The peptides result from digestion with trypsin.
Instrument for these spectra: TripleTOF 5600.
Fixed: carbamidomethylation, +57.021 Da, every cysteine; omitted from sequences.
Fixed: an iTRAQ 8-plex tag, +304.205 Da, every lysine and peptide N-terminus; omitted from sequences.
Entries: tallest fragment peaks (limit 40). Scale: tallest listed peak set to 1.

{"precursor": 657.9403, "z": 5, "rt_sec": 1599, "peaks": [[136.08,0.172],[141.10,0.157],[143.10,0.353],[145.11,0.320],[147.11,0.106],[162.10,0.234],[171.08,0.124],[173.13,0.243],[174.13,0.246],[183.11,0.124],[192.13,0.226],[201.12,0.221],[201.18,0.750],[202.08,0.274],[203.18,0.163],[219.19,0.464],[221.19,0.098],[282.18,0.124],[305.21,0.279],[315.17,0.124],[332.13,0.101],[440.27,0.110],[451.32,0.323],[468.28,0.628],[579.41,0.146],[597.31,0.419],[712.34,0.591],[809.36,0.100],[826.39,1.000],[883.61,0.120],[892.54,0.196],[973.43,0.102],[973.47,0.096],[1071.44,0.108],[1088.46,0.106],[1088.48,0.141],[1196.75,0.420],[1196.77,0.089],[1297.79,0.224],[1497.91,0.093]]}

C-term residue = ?
Lysine, i.e. K.

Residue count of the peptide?
Residues: 21.

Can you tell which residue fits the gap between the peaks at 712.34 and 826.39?
The two peaks differ by 114.05; this matches asparagine (N), residue mass 114.04.

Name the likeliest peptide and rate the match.
YEDNFDSTSNLVVTVTPTDKK
ID confidence: 99%

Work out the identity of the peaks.
136.08 [imm Y], 173.13 [internal-VT-CO], 183.11 [internal-VT-H2O], 201.12 [internal-VT], 202.08 [internal-SN], 305.21 [cleaved tag], 315.17 [internal-SNL], 451.32 [y1], 468.28 [b1], 597.31 [b2], 712.34 [b3], 809.36 [b4-NH3], 826.39 [b4], 883.61 [y2], 1088.48 [b6], 1196.75 [y5], 1297.79 [y6], 1497.91 [y8]